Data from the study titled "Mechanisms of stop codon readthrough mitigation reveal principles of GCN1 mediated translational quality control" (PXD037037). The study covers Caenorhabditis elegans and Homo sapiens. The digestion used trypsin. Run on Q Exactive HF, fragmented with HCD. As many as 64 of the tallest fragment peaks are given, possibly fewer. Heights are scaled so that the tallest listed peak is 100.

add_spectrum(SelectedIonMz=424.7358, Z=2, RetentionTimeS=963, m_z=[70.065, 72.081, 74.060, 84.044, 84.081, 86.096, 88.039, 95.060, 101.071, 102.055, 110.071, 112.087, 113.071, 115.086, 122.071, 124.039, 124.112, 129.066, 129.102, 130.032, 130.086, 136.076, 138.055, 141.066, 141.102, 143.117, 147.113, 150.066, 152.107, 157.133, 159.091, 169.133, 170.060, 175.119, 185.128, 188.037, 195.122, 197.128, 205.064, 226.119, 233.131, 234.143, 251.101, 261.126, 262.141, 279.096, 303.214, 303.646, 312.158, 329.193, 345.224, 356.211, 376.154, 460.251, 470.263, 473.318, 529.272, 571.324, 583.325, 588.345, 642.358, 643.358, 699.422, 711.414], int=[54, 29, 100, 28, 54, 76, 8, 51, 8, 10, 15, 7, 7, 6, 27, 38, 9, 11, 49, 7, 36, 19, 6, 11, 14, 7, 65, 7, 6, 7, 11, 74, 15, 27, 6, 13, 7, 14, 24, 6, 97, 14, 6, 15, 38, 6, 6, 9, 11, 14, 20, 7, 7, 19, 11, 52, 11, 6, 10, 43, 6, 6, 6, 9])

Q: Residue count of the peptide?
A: 7 residues.

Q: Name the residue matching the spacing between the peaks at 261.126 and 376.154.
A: The residue matching the gap of 115.028 is aspartate (D), residue mass 115.027.

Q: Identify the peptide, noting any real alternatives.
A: M[Oxidation]LDGLRK (0.95)

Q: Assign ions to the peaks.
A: 233.131 (a2); 86.096 (immonium L/I); 147.113 (y1); 84.081 (immonium K-NH3); 473.318 (y4); 129.102 (y1-H2O); 588.345 (y5); 130.086 (y1-NH3); 261.126 (b2); 197.128 (b2-CH4SO); 88.039 (immonium D); 112.087 (immonium R-NH3); 376.154 (b3); 303.214 (y2); 571.324 (y5-NH3)

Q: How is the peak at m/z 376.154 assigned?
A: The peak at m/z 376.154 is b3: the first 3 residues (MLD), charge 1+.

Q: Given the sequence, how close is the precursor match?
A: The m/z calculates to 424.7366, so the error is -1.8 ppm.

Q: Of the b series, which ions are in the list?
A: b2 and b3.

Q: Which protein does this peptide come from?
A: 116 kDa U5 small nuclear ribonucleoprotein component (EFTUD2, Q15029, Homo sapiens), residues 603 to 609 (shared; other genes: 2).